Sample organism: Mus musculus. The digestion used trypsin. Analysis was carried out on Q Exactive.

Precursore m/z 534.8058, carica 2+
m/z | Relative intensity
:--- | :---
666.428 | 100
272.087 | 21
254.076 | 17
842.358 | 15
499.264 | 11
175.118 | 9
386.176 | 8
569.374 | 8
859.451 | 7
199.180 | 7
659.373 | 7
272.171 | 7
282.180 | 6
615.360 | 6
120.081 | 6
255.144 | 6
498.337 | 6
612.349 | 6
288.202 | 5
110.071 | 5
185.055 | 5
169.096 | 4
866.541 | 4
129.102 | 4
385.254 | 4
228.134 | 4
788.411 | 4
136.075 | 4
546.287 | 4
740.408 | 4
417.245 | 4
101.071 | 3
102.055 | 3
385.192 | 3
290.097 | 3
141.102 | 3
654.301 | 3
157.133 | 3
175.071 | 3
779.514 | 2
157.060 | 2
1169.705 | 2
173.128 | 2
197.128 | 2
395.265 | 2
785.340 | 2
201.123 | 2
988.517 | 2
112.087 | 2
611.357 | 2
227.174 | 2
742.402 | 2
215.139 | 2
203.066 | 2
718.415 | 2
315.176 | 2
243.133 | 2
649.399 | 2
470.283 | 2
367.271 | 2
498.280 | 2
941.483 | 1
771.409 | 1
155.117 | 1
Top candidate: DSSLPALLPR
Estimated probability: 99%
Could also be: none found
PTMs: none | Bond coverage: 8 of 9 | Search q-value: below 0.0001 | Taxon: Mus musculus
What each peak is:
666.428,y6
272.087,b3-H2O
175.118,y1
569.374,y5
199.180,int(LL-CO)
272.171,y2
282.180,int(LPA)
255.144,y2-NH3
498.337,y4
185.055,b2-H2O
169.096,int(PA)
866.541,y8
385.254,y3
290.097,b3
141.102,int(PA-CO)
175.071,a2
779.514,y7
173.128,int(SL-CO)
395.265,int(LPAL)
201.123,int(SL)
112.087,imm(R-NH3)
227.174,int(LL)
203.066,b2
649.399,y6-NH3